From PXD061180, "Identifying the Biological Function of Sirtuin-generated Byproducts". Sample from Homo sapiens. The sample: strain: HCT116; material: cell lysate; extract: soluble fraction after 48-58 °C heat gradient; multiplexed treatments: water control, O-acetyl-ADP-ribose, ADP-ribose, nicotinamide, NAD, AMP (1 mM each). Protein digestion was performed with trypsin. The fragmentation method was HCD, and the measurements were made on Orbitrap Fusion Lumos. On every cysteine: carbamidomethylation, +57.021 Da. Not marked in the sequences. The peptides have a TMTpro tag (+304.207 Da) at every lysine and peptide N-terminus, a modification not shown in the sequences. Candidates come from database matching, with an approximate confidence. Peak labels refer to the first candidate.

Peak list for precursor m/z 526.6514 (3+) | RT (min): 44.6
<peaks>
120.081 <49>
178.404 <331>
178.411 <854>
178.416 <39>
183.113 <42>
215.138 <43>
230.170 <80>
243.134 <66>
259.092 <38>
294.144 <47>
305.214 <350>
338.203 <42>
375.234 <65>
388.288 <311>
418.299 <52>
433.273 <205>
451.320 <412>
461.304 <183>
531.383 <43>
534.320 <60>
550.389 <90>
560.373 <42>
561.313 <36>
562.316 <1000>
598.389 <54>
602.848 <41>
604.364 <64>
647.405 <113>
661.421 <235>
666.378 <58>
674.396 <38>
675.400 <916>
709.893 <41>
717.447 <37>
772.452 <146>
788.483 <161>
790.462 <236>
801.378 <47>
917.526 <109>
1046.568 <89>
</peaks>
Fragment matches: 562.316 [b2+]; 675.400 [b3+]; 451.320 [y1+]; 305.214 [whole tag]; 790.462 [y4+]; 661.421 [y3+]; 433.273 [b1+]; 788.483 [b4+]; 772.452 [y4-H2O+]; 647.405 [a3+]; 917.526 [b5+]; 550.389 [y2+]; 243.134 [internal EL]; 534.320 [a2+]; 215.138 [internal EL-CO]
Suggested sequence: QELLEE(-18.01)VK
ID confidence: strong
Mods: dehydration on E6 | Molecular formula: C59[13C]14H122N12[15N]4O21 | Intensity explained: 60% | Bond coverage: 7 of 7 | Protein: Vasodilator-stimulated phosphoprotein (VASP, P50552) | Location: 349-356 | Species: Homo sapiens | Measured neutral mass: 1576.932 Da | Order not fixed by the main ion series: none